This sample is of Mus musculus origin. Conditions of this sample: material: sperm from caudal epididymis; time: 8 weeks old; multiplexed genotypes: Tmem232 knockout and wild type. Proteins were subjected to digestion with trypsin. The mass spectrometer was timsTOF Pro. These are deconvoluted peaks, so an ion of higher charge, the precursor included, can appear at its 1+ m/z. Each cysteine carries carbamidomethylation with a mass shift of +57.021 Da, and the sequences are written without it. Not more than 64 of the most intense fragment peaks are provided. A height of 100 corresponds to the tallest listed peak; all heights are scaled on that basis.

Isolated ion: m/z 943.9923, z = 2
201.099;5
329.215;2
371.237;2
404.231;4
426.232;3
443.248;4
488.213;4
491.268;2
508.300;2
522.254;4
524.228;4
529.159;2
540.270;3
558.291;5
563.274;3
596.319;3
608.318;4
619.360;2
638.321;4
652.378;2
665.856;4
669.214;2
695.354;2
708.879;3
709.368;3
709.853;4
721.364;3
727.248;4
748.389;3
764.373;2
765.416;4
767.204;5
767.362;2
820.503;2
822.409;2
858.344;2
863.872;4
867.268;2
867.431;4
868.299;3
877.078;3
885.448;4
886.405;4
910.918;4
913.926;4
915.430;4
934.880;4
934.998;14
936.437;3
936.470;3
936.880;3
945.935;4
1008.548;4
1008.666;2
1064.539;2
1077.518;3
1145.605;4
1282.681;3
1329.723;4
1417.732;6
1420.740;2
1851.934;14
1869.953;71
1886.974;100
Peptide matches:
- QQTLSPSHSQSVVHPVR | 75%
Observed mass: 1885.970 Da
Fragment matches: 934.998: precursor-H2O²⁺, 558.291: b5, 1145.605: y10, 1329.723: y12, 1008.548: y9, 608.318: y11-NH3²⁺, 765.416: y14²⁺, 638.321: b6-NH3, 708.879: y13²⁺, 540.270: b5-H2O, 491.268: y4-NH3, 508.300: y4, 371.237: y3